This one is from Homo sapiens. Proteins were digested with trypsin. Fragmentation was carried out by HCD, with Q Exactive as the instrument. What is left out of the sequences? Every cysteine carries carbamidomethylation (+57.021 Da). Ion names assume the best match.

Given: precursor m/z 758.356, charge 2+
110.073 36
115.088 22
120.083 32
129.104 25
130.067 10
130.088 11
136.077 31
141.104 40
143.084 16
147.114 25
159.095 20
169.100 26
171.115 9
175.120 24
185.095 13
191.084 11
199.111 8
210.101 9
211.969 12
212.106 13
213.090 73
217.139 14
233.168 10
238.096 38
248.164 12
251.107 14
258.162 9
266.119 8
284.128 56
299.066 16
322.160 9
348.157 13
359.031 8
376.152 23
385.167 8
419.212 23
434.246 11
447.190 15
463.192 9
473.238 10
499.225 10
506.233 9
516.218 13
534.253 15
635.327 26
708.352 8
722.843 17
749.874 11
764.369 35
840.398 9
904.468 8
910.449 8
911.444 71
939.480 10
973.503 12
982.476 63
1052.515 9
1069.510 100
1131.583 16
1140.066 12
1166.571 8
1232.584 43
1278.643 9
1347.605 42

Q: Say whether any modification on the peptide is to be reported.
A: No modification to report.

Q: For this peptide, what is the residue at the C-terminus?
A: Residue: arginine (R).

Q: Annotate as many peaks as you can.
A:
imm F 120.083
imm Y 136.077
a2 141.104
b2 169.100
y1 175.120
internal PD-CO 185.095
internal PD 213.090
internal YS 251.107
b3-H2O 266.119
b3 284.128
internal AFE 348.157
internal PDY 376.152
b4 447.190
b5-H2O 516.218
y5 635.327
y12++ 722.843
y6 764.369
y7 911.444
y8 982.476
y9 1069.510
y10 1232.584
y11 1347.605

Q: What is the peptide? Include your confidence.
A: APDYSAFETDIMR
Probability correct: 99%
Lower-ranked matches: n/a

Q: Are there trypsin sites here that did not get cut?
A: The peptide contains none.

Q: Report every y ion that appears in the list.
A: y1, y5, y6, y7, y8, y9, y10, y11 and y12.